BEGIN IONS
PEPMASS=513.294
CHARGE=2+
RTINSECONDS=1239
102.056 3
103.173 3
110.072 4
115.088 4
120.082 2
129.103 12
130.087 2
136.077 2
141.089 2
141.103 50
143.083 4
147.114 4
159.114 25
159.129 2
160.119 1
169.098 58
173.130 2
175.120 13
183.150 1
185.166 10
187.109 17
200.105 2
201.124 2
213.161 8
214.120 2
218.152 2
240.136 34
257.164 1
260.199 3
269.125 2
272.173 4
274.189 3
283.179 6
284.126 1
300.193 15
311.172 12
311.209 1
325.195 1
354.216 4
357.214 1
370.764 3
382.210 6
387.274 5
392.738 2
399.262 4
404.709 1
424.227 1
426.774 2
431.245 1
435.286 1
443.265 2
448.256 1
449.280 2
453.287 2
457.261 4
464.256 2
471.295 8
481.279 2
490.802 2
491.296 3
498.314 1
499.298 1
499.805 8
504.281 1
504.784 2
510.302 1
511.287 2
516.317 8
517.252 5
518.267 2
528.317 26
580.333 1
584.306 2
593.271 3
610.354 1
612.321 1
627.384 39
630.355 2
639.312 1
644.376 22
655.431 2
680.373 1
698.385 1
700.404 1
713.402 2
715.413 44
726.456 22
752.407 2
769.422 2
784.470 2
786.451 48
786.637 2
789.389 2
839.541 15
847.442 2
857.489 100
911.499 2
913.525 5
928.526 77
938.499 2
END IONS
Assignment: PAAAAQELVR (prob. 99%)
Mods: none
Chemical formula: C44H76N14O14
Explained intensity: 63%
Bonds covered: 9 of 9
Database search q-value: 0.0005
Source protein: Electron transfer flavoprotein subunit beta (DEACI_0459, A0A8S0X370)
Protein positions: 239-248
Taxon: Acididesulfobacillus acetoxydans
Precursor neutral mass: 1024.573 Da
Termini: one end was not made by the enzyme
Peak annotations: 857.489 is y8 | 928.526 is y9 | 169.098 is b2 | 141.103 is a2 | 786.451 is y7 | 715.413 is y6 | 240.136 is b3 | 644.376 is y5 | 175.120 is y1 | 311.172 is b4 | 185.166 is int(LV-CO) | 516.317 is y4 | 213.161 is int(LV) | 283.179 is a4 | 382.210 is b5 | 387.274 is y3 | 354.216 is a5 | 115.088 is int(AA-CO) | 143.083 is int(AA) | 274.189 is y2 | 102.056 is imm. E | 214.120 is int(AAA) | 504.784 is precursor-NH3++ | 200.105 is int(AQ) | 911.499 is y9-NH3 | 769.422 is y7-NH3 | 639.312 is b7 | 257.164 is y2-NH3 | 698.385 is y6-NH3

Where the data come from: Taxonomy: Acididesulfobacillus acetoxydans. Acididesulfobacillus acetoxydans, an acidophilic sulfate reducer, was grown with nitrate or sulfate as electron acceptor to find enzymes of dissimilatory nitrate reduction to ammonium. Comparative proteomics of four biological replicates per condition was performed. Recorded for this sample: strain: DSM 29876; material: cells; medium: anoxic basal medium with glycerol and yeast extract; time: mid-exponential phase; treatment: sulfate as electron acceptor (20 mM sulfate). The digestion used trypsin. Instrument: Orbitrap Exploris 480, HCD.